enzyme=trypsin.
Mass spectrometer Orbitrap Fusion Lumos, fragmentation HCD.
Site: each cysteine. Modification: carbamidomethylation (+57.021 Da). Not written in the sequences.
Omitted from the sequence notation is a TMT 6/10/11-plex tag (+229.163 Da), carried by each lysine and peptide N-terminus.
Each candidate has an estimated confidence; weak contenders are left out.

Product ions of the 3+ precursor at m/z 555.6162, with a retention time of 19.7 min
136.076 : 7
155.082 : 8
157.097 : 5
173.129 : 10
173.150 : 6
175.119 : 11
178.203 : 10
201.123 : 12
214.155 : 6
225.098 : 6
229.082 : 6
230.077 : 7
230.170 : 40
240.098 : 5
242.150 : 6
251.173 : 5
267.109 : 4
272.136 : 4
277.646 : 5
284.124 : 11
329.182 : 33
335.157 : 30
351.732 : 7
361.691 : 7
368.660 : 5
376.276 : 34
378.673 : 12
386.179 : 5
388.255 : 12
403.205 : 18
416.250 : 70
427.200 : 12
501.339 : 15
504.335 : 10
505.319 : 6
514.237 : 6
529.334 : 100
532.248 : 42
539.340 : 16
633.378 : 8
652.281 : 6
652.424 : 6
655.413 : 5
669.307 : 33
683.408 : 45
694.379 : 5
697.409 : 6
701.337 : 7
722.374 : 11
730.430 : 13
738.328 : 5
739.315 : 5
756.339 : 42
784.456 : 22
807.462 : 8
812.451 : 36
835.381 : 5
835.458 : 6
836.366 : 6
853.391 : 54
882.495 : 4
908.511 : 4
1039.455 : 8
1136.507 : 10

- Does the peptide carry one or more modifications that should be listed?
  No, none.

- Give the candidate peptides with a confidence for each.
  WLPGEPSHENNR (0.99)

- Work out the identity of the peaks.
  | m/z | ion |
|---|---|
| 155.082 | int PG |
| 175.119 | y1 |
| 225.098 | int SH |
| 230.170 | tag ion |
| 267.109 | int HE |
| 272.136 | y2-NH3 |
| 284.124 | int PGE |
| 335.157 | y5 2+ |
| 378.673 | y6 2+ |
| 386.179 | y3-NH3 |
| 388.255 | a1 |
| 403.205 | y3 |
| 416.250 | b1 |
| 427.200 | y7 2+ |
| 501.339 | a2 |
| 514.237 | y4-H2O |
| 529.334 | b2 |
| 532.248 | y4 |
| 652.281 | y5-NH3 |
| 655.413 | a4 |
| 669.307 | y5 |
| 683.408 | b4 |
| 738.328 | y6-H2O |
| 739.315 | y6-NH3 |
| 756.339 | y6 |
| 784.456 | a5 |
| 812.451 | b5 |
| 835.381 | y7-H2O |
| 836.366 | y7-NH3 |
| 853.391 | y7 |
| 1039.455 | y9 |
| 1136.507 | y10 |